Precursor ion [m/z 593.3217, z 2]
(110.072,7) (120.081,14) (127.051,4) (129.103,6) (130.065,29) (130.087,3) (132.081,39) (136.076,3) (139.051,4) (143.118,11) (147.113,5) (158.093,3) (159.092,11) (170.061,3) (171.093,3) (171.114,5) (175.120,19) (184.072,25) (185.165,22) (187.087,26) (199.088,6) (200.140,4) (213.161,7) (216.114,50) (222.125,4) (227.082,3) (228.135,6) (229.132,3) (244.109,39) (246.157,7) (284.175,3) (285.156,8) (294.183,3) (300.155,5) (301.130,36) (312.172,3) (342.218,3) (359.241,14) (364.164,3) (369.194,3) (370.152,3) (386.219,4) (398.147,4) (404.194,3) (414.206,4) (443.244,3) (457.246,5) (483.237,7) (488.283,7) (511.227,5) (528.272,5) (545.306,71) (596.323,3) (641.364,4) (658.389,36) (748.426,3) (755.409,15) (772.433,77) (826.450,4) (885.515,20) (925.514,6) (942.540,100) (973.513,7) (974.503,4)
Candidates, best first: {"GWGLNLGELAR": "very strong"}
Elemental formula: C53H84N16O15 | Error: -1.1 ppm | Bond coverage: 9 of 10 | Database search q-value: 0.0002 | Precursor neutral mass: 1184.629 Da | Order taken from the database: G1-W2
Fragment matches: 175.120 [y1], 246.157 [y2], 359.241 [y3], 488.283 [y4], 545.306 [y5], 658.389 [y6], 772.433 [y7], 885.515 [y8], 942.540 [y9], 244.109 [b2], 301.130 [b3], 158.093 [y1-NH3], 229.132 [y2-NH3], 342.218 [y3-NH3], 641.364 [y6-NH3], 755.409 [y7-NH3], 925.514 [y9-NH3], 511.227 [b5-NH3], 216.114 [a2], 143.118 [int. GL-CO], 171.114 [int. GL], 200.140 [int. LN-CO], 228.135 [int. LN], 285.156 [int. GLN], 300.155 [int. LGE], 159.092 [W immonium]

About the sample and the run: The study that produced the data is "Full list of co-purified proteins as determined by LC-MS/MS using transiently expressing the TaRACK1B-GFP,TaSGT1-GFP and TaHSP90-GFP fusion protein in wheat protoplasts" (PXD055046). The sample comes from Triticum aestivum. GFP-tagged wheat proteins TaRACK1B, TaSGT1 and TaHSP90 were transiently expressed in wheat protoplasts and immunoprecipitated to identify their co-purifying interacting proteins by LC-MS/MS. Each run holds the pull-down of one bait protein. Experimental condition: material: protoplasts; genotype: transient expression of TaSGT1-GFP; treatment: bait TaSGT1-GFP; time: 16 h after transfection; extract: immunoprecipitation eluate. For digestion, trypsin was used. Dissociation method: HCD.